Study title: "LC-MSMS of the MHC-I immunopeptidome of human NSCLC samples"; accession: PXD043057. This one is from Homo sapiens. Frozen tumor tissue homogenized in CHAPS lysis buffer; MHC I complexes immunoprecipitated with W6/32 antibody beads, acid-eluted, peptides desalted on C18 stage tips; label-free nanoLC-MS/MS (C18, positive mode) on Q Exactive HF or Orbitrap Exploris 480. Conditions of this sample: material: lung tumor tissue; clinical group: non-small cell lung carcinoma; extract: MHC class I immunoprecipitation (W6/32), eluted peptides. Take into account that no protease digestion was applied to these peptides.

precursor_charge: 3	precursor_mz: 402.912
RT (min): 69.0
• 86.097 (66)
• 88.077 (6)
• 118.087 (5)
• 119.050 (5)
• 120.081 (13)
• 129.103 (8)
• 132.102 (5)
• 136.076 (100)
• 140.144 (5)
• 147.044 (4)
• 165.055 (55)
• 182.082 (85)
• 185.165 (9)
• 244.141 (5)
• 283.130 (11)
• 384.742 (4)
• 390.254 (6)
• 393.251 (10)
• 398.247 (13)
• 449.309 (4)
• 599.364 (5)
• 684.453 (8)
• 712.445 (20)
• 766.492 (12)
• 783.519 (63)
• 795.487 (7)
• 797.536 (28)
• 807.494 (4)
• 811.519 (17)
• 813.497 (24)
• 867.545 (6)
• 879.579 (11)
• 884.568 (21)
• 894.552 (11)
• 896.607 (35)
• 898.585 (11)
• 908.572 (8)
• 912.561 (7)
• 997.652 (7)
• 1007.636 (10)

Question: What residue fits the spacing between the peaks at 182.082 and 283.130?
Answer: With a residue mass of 101.048, threonine (T) matches the gap of 101.048.

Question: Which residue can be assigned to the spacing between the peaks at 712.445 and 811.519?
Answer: A residue mass of 99.068, that of valine (V), matches the observed gap of 99.074.

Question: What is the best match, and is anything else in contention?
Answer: SRLKNLVLTY
Assignment confidence: firm, 99%
Runners-up: none in contention

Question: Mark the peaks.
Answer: y1 = 182.082; y2 = 283.130; b2 = 244.141; b5 = 599.364; b6 = 712.445; b7 = 811.519; b9-18 = 1007.636; a6 = 684.453; a7 = 783.519; imm. L/I = 86.097; imm. Y = 136.076